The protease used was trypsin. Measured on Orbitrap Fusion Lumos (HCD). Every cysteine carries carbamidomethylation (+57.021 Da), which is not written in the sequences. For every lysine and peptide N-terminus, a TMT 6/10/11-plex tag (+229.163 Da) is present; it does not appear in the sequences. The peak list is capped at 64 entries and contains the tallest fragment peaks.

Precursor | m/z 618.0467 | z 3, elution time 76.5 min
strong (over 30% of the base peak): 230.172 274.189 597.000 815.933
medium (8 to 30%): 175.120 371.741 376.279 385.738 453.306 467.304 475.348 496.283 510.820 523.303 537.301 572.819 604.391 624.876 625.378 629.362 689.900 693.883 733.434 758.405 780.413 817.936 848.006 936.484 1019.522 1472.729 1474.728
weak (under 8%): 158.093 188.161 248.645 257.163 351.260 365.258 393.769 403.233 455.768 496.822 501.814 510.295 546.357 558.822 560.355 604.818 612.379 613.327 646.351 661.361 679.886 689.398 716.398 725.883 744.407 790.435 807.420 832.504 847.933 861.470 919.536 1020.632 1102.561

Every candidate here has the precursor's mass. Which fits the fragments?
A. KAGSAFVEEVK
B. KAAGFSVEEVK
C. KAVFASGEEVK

KAAGFSVEEVK, choice B.

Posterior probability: 99%
Fragment annotation: 230.172 [intact tag] | 365.258 [b(3)++] | 376.279 [y(1)+] | 393.769 [b(4)++] | 467.304 [b(5)++] | 475.348 [y(2)+] | 501.814 [b(6)-H2O++] | 510.820 [b(6)++] | 560.355 [b(7)++] | 604.391 [y(3)+] | 624.876 [b(8)++] | 625.378 [b(8)++ isotope] | 689.398 [b(9)++] | 689.900 [b(9)++ isotope] | 733.434 [y(4)+] | 832.504 [y(5)+] | 919.536 [y(6)+] | 1020.632 [b(6)+]